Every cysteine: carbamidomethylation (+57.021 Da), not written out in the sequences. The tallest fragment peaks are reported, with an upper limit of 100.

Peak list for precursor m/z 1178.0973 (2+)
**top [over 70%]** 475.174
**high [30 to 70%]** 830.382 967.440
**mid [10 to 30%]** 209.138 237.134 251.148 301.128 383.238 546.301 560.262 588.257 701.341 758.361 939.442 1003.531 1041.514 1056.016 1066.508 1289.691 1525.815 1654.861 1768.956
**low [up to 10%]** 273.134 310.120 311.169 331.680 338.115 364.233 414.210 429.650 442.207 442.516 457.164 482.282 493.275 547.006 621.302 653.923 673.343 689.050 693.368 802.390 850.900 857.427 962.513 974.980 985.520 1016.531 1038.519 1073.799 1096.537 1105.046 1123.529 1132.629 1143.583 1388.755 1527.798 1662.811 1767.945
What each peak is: HV-CO internal = 209.138, HV internal = 237.134, HL internal = 251.148, YH-CO internal = 273.134, YH internal = 301.128, a2 = 310.120, PNV internal = 311.169, b2 = 338.115, HLL internal = 364.233, y3 = 383.238, YHL internal = 414.210, b3-H2O = 457.164, b3 = 475.174, HLLE internal = 493.275, y4 = 546.301, a4 = 560.262, b4 = 588.257, PNVFY internal = 621.302, a5 = 673.343, y5 = 693.368, b5 = 701.341, PNVFYH internal = 758.361, a6 = 802.390, b6 = 830.382, a7 = 939.442, b7 = 967.440, y8 = 1003.531, a8 = 1038.519, b8 = 1066.508, b18-NH3^2 = 1096.537, b18^2 = 1105.046, b9 = 1123.529, y11 = 1289.691, y12 = 1388.755, y13 = 1525.815, y14 = 1654.861, y15 = 1767.945, y15 isotope = 1768.956
Sequence: [Carbamyl]-MYHLLEHVGTKPNVFYHVK
Probability: 0.90
Molecular formula: C110H163N29O27S; Calculated mass: 2354.1994 Da; Matched intensity: 81%; Bonds covered: 13 of 18; Species: Flavobacterium johnsoniae; Precursor neutral mass: 2354.180 Da; Order not fixed by the main ion series: M1-Y2, T10-K11, P12-V14, H17-V18

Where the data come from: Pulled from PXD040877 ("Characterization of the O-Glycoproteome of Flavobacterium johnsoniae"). The sample under study is from Flavobacterium johnsoniae UW101. Digestion of the proteins employed trypsin. The instrument was Orbitrap Fusion Lumos.